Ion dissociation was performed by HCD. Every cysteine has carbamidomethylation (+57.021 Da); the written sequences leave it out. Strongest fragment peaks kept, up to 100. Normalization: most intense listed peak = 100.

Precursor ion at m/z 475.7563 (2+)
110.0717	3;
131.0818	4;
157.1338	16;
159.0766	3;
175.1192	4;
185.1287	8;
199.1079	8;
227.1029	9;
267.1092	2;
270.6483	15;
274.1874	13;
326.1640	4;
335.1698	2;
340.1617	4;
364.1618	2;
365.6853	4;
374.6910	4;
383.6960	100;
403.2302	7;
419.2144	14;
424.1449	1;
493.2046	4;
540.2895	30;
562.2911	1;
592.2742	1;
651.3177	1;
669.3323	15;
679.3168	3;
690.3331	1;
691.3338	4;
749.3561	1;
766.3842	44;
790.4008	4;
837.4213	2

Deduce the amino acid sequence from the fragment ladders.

Precursor neutral mass is 949.498 Da (m/z 475.7563, charge state 2+).

y fragments, read from the C-terminus, starting with one water and one proton (19.018):
y1 175.1192: +156.1014 = R
y2 274.1874: +99.0682 = V
y3 403.2302: +129.0428 = E
y4 540.2895: +137.0593 = H
y5 669.3323: +129.0428 = E
y6 766.3842: +97.0519 = P
y7 837.4213: +71.0371 = A
Last y ion to whole peptide (MH+): 113.08 = L/I

The match is LAPEHEVR (calculated mass 949.498 Da). The mass differences alone cannot distinguish L from I.

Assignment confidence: confident
Ion assignments: 175.1192 y1+, 274.1874 y2+, 403.2302 y3+, 540.2895 y4+, 270.6483 y4++, 669.3323 y5+, 335.1698 y5++, 766.3842 y6+, 383.6960 y6++, 837.4213 y7+, 419.2144 y7++, 185.1287 b2+, 651.3177 y5-H2O+, 326.1640 y5-H2O++, 749.3561 y6-NH3+, 374.6910 y6-H2O++, 157.1338 a2+, 199.1079 internal PE-CO, 227.1029 internal PE, 267.1092 internal EH, 364.1618 internal PEH, 493.2046 internal PEHE, 592.2742 internal PEHEV, 110.0717 H immonium